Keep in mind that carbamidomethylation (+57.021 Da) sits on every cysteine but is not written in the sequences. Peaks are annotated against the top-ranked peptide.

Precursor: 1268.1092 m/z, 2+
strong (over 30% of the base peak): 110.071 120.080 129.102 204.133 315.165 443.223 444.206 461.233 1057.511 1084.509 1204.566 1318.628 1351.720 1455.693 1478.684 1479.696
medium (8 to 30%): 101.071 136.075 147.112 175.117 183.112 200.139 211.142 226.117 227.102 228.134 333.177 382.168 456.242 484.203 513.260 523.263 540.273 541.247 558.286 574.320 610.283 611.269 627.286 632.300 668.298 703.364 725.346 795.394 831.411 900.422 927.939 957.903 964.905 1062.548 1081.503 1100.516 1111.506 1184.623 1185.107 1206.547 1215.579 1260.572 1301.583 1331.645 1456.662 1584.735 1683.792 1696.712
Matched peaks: 147.11 y1 +K, 204.13 y2 +G, 333.18 y3 +E, 461.23 y4 +Q, 574.32 y5 +I, 703.36 y6 +E, 831.41 y7 +Q, 1057.51 y9 +PE, 1204.57 y10 +F, 1318.63 y11 +N, 1455.69 y12 +H, 1584.74 y13 +E, 1683.79 y14 +V, 558.29 b6, 1331.65 b12, 1478.68 b13 +F, 315.17 y3-H2O, 443.22 y4-H2O, 444.21 y4-NH3, 1301.58 y11-NH3, 226.12 b3-H2O, 540.27 b6-H2O, 129.10 a2, 200.14 internal-NL-CO, 227.10 internal-PE, 228.13 internal-NL, 484.20 internal-PEQE, 725.35 internal-PEQEIQ, 101.07 Imm-Q, 110.07 Imm-H, 120.08 Imm-F, 1479.70 b13 M+1
Peptide call: GVSSNLFFVEHNFPEQEIQEGK
Certainty: near certain, 99%
Modified residues: none; Molecular formula: C114H167N29O37; Share of listed intensity explained: 64%; Source protein: NFX1-type zinc finger-containing protein 1 (ZNFX1, Q9P2E3); Residues the ladder does not order: G1-L6, P14-E15

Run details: Organism: Homo sapiens. Conditions of this sample: run type: fraction series; strain: HCCLM3; material: cells; health: hepatocellular carcinoma; method: Q Exactive, data-dependent LC-MS/MS. Fragmentation type: HCD.